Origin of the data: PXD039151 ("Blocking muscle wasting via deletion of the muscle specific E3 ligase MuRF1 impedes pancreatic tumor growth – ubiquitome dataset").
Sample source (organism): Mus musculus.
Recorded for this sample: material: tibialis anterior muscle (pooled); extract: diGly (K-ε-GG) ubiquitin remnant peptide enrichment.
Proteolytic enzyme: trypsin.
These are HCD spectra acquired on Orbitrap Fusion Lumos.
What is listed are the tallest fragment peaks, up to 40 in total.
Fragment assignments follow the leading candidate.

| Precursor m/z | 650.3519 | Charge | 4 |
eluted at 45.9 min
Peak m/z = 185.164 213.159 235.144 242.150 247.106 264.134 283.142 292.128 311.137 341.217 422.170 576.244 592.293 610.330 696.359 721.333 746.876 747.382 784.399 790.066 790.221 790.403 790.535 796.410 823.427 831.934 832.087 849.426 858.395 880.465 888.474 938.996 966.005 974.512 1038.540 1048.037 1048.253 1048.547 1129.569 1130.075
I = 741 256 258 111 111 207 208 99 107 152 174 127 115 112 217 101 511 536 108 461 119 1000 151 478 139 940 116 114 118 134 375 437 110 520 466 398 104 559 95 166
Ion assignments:
mz,ion
592.29,y6
721.33,y7 +E
849.43,y8 +K
610.33,y10^2+ +K[GG]K
696.36,y12^2+ +GD
746.88,y13^2+ +T
796.41,y14^2+ +V
831.93,y15^2+ +A
888.47,y16^2+ +I
939.00,y17^2+ +T
974.51,y18^2+ +A
1048.04,y19^2+ +F
1129.57,y20^2+ +Y
213.16,b2 +VI
341.22,b3 +Q
823.43,b7
966.01,y18-NH3^2+
185.16,a2
242.15,int IQ
264.13,int QY-CO
283.14,int YF-CO
292.13,int QY
311.14,int YF
747.38,y13^2+ iso1
1048.55,y19^2+ iso1
1130.08,y20^2+ iso1
Peptide matches:
1. VIQYFATIAVTGDK[GG]KKEEATSGK | 55%
2. VIQYFATIAVTGDKK[GG]KEEATSGK | 40%